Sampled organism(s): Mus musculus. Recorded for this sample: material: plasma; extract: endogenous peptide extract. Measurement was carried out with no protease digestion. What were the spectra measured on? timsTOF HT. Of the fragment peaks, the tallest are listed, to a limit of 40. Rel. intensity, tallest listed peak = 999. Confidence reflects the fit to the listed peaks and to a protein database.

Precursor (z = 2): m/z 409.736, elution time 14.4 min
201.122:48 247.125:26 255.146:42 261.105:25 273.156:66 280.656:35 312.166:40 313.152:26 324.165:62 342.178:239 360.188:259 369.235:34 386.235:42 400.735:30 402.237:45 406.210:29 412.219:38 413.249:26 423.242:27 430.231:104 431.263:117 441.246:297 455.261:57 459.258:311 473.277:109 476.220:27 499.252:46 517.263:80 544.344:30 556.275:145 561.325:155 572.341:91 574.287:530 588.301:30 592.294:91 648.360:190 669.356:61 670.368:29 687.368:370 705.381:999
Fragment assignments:
247.125  y2 +DL
561.325  y5 +KSV
648.360  y6 +S
705.381  y7 +G
386.235  b4
473.277  b5 +S
572.341  b6 +V
687.368  b7 +D
455.261  b5-18
669.356  b7-18
544.344  a6
400.735  p-18^2
255.146  int GSK-18
273.156  int GSK
360.188  int GSKS
402.237  int SKSV
430.231  int KSVD
Candidate sequences:
#1 IGSKSVDL [98%]
Modified residues: none
Elemental formula: C35H63N9O13
Calculated mass: 817.4545 Da
Explained intensity: 53%
Cleavages seen: 7 of 7
Protein: Nibrin (Nbn, Q9R207)
Position in protein: 205-212
Organism: Mus musculus
Measured neutral mass: 817.457 Da
Order taken from the database: none